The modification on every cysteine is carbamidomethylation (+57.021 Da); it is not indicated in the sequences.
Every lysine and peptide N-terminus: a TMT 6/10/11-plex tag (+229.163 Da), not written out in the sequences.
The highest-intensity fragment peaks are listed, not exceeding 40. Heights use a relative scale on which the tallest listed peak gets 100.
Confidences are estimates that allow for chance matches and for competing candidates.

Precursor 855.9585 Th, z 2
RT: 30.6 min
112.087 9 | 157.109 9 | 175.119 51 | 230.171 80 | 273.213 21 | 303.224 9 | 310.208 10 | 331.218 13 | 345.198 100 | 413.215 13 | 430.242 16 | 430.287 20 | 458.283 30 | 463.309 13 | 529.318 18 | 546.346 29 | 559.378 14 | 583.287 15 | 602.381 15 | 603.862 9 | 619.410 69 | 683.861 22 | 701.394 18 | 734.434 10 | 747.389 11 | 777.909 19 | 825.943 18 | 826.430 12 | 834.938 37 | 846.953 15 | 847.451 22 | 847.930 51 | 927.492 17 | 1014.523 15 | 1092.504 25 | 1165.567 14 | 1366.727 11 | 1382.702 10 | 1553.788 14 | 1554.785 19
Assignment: DIAW[+31.9898]TEDSKR
Probability: 0.90
Molecular formula: C68[13C]8H121N17[15N]2O25
Calculated monoisotopic mass: 1709.8990 Da
Share of listed intensity explained: 59%
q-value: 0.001
Protein: WD repeat-containing protein 1 (Wdr1, O88342)
Organism: Mus musculus
Residues whose order the peaks leave open: T5-E6, S8-K9
Matched peaks:
112.087 9 imm. R-NH3 | 157.109 9 y1-H2O | 175.119 51 y1 | 230.171 80 intact tag | 273.213 21 n/a | 303.224 9 n/a | 310.208 10 n/a | 331.218 13 n/a | 345.198 100 b1 | 413.215 13 n/a | 430.242 16 n/a | 430.287 20 a2 | 458.283 30 b2 | 463.309 13 n/a | 529.318 18 b3 | 546.346 29 n/a | 559.378 14 n/a | 583.287 15 y7-NH3^2+ | 602.381 15 y3-NH3 | 603.862 9 n/a | 619.410 69 y3 | 683.861 22 y9^2+ | 701.394 18 n/a | 734.434 10 y4 | 747.389 11 b4 | 777.909 19 n/a | 825.943 18 n/a | 826.430 12 n/a | 834.938 37 n/a | 846.953 15 parent-H2O^2+ | 847.451 22 parent-NH3^2+ | 847.930 51 n/a | 927.492 17 n/a | 1014.523 15 n/a | 1092.504 25 b7 | 1165.567 14 y7-NH3 | 1366.727 11 y9 | 1382.702 10 n/a | 1553.788 14 n/a | 1554.785 19 n/a

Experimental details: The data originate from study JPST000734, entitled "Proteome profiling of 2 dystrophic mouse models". The analysed material came from Mus musculus. Experimental condition: strain: C57BL/6 background; material: tibialis anterior muscle; health: mixed: healthy and Duchenne muscular dystrophy models; multiplexed genotypes: wild type, mdx, mdx52 (3 mice each); fraction: IEF fraction 45. Digestion enzyme: trypsin. Mass spectrometer Q Exactive, fragmentation HCD.